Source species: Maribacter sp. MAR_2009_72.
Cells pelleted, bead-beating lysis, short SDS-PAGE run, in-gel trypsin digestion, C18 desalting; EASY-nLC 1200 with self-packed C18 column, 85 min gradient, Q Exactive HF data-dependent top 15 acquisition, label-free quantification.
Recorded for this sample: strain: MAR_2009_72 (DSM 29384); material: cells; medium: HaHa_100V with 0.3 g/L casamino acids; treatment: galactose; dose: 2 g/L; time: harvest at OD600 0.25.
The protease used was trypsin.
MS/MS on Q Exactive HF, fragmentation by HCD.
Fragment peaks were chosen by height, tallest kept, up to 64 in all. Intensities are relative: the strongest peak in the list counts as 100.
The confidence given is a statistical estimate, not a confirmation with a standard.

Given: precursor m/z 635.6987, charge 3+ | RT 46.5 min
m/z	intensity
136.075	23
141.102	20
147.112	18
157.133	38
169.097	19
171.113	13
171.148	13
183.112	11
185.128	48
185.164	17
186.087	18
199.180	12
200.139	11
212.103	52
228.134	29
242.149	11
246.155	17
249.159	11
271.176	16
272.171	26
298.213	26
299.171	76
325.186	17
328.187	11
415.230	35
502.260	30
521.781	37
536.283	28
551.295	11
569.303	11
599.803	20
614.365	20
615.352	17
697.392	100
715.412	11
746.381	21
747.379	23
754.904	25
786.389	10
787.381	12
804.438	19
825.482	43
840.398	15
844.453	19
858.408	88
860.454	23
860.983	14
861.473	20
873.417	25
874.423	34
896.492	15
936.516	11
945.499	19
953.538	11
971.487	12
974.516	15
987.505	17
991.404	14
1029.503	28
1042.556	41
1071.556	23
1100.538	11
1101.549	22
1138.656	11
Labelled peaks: 147.11 (y1 +K), 415.23 (y4 +PNG), 502.26 (y5 +S), 825.48 (y8 +PLL), 953.54 (y9 +Q), 1138.66 (y11 +GK), 697.39 (y14++ +PAS), 754.90 (y15++ +D), 804.44 (y16++ +V), 860.98 (y17++ +I), 896.49 (y18++ +A), 185.13 (b2 +LA), 298.21 (b3 +I), 299.17 (y6-H2O++), 936.52 (y9-NH3), 157.13 (a2), 328.19 (int(IVD)), 569.30 (int(PASGKQ))
Potential peptides:
  LAIVDPASGKQPLLSPNGK, probability 99%
PTMs: none
Calculated mass: 1904.0731 Da
Share of listed intensity explained: 36%
Stretches of unproven order: P6-S8, G9-K10, P12-L14, P16-G18